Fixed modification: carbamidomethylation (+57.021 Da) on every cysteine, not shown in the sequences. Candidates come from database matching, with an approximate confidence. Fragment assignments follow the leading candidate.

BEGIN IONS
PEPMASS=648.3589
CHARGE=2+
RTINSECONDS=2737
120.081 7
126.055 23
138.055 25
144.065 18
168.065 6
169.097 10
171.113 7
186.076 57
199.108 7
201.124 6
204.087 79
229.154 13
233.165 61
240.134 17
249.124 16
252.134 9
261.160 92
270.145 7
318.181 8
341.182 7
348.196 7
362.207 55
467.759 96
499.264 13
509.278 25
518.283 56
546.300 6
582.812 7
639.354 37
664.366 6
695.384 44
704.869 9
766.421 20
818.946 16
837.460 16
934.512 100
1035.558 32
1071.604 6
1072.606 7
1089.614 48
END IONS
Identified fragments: y4 (499.264); y6 +PV (695.384); y6^2 (348.196); y7 +A (766.421); y8 +A (837.460); b2 +IF (261.160); b3 +T (362.207); b9 (934.512); b9^2 (467.759); b10 +T (1035.558); b10^2 (518.283); y11-18^2 (582.812); b10-18^2 (509.278); a2 (233.165); prec-18^2 (639.354); int PA (169.097); int TP-28 (171.113); int TP (199.108); int PAA (240.134); int FT (249.124); int TPA-18 (252.134); int TPA (270.145); int TPAA (341.182); imm(F) (120.081)
Hits: {"IFTPAAPVHTNK": "very high"}
PTMs: none
Elemental formula: C60H94N16O16
Error: -0.1 ppm
Cleavages seen: 8 of 11
From protein: Putative divalent cation/proton antiporter TMEM165 (TMEM165, Q9HC07)
Taxon: Homo sapiens
Residues whose order the peaks leave open: I1-F2, P7-V8, N11-K12

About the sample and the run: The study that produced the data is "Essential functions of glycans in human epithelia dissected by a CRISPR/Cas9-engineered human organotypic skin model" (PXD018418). Biological source: Homo sapiens. Experimental condition: run type: fraction series; strain: N/TERT-1 keratinocytes; material: cells; medium: Keratinocyte Serum-free Medium; extract: Jacalin LWAC O-GalNAc glycopeptide enrichment after neuraminidase; fraction: high pH fraction 4. For digestion, trypsin was used. The experiment used Orbitrap Fusion Lumos as its mass spectrometer.